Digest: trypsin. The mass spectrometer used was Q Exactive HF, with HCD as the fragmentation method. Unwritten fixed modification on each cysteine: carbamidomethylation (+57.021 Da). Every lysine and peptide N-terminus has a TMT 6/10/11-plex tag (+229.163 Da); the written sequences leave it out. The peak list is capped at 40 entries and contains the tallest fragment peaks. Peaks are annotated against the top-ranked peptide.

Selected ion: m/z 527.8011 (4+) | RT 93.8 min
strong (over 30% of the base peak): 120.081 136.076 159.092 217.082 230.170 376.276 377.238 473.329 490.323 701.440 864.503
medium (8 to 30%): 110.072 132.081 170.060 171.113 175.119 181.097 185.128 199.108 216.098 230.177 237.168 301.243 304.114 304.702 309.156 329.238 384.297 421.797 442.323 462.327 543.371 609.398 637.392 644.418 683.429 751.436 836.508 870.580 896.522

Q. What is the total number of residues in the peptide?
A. 15 residues long.

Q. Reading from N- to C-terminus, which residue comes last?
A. Residue: lysine (K).

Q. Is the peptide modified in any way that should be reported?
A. None to report.

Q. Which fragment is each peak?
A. y1 at 376.276 | y2 at 473.329 | y2(2+) at 237.168 | b1 at 329.238 | b2 at 442.323 | b3 at 543.371 | b4 at 644.418 | b5 at 701.440 | b6 at 864.503 | b5-18 at 683.429 | a1 at 301.243 | a6 at 836.508 | int(PT-28) at 171.113 | int(PT-18) at 181.097 | int(PT) at 199.108 | int(QS) at 216.098 | imm(Y) at 136.076 | imm(W) at 159.092 | intact tag at 230.170

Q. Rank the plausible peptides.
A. {"VLTTGYWPTQSATPK": "99%"}